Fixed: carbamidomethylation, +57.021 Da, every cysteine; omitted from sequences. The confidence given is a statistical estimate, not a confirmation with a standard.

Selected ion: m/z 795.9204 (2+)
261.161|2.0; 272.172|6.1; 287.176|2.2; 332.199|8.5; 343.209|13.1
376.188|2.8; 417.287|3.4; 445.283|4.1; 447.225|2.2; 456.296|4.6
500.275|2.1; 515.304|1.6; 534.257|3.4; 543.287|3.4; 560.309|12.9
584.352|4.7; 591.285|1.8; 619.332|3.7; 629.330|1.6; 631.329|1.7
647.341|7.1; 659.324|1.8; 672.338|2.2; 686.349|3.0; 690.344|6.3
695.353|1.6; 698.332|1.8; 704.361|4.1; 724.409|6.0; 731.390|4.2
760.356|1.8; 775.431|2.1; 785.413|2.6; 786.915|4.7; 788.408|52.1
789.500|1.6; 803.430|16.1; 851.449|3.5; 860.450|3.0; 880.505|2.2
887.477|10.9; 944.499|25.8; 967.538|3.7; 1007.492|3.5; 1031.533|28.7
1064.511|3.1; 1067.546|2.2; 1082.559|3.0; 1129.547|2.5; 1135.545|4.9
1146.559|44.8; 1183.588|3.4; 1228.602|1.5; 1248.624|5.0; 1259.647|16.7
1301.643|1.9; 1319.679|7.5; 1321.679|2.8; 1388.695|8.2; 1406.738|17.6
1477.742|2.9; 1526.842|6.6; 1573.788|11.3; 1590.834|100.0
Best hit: LAFIDSGVGM[Oxidation]QLAPR
Estimated confidence: 0.99
Modified residues: oxidation on M10 | Formula: C70H115N19O21S | Backbone bonds with an ion: 12 of 14
Ions assigned: FI internal at 261.161, y2 at 272.172, b3 at 332.199, y3 at 343.209, FID internal at 376.188, a4 at 417.287, b4 at 445.283, AFID internal at 447.225, y4 at 456.296, b5 at 560.309, y5 at 584.352, b6-18 at 629.330, b6 at 647.341, b7-18 at 686.349, y13-17^2 at 695.353, b7 at 704.361, y7-64 at 724.409, y6 at 731.390, a8 at 775.431, b8-18 at 785.413, p-18^2 at 786.915, y7 at 788.408, b8 at 803.430, b9 at 860.450, y9-64 at 880.505, y8 at 887.477, y9 at 944.499, y10-64 at 967.538, b10 at 1007.492, y10 at 1031.533, y11-64 at 1082.559, b11 at 1135.545, y11 at 1146.559, b12 at 1248.624, y12 at 1259.647, b13 at 1319.679, y13-18 at 1388.695, y14 at 1477.742, p at 1590.834

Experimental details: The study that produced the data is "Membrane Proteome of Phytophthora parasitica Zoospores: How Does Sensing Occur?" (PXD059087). This sample is of Phytophthora nicotianae origin. Protease for the digest: trypsin. The experiment used timsTOF Pro as its mass spectrometer.